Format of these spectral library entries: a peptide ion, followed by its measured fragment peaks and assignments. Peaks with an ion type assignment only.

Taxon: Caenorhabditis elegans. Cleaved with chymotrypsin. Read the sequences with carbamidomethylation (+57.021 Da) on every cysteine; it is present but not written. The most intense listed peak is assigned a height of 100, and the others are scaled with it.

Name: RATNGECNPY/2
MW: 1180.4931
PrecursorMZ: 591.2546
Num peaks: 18
133.0427 4 immonium C(cam)
136.0758 2 immonium Y
182.0813 2 y1
228.1459 3 b2
275.0814 5 internal-CN
279.1343 100 y2
329.1941 3 b3
443.2369 8 b4
500.2589 13 b5
601.3068 12 a6
612.2753 6 b6-NH3
629.3014 38 b6
761.3373 15 a7
789.3323 20 b7
875.3806 57 a8
885.3643 2 b8-H2O
886.3502 19 b8-NH3
903.3759 78 b8
Est. probability: 99%

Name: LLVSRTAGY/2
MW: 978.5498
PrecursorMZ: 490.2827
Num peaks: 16
136.0762 3 immonium Y
182.0817 4 y1
199.1811 46 a2
227.1762 18 b2
239.1033 4 y2
343.2101 3 internal-VSR
550.2639 1 y5-NH3
567.2908 3 y5
569.3787 1 b5
654.3229 35 y6
713.4696 2 a7
735.3814 4 y7-H2O
741.4643 2 b7
753.3910 100 y7
798.4862 2 b8
866.4755 17 y8
Est. probability: 99%